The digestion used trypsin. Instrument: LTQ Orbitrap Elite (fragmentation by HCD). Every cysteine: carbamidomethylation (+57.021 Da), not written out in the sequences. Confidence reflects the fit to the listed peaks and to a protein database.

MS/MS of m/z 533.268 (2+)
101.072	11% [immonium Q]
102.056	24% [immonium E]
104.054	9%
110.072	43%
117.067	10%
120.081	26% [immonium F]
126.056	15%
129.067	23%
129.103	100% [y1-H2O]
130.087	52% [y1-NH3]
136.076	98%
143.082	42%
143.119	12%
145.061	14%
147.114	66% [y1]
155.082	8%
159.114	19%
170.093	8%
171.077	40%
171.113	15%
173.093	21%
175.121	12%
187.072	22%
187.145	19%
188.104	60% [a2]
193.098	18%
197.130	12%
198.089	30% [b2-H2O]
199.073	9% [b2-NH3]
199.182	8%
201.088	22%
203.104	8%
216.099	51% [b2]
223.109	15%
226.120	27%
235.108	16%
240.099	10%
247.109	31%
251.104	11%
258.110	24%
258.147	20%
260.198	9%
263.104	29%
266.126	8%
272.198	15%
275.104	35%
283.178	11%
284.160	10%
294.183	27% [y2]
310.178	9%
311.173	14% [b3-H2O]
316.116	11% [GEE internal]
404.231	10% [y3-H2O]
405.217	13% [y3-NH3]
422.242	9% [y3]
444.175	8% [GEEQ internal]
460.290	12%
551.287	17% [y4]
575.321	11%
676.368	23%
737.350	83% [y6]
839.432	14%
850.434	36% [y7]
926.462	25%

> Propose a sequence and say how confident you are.
NTLGEEQFK (99%)

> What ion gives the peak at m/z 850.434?
The peak at m/z 850.434 belongs to y7, i.e. the last 7 residues (LGEEQFK), charge 1+.

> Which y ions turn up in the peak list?
y1, y2, y3, y4, y6 and y7.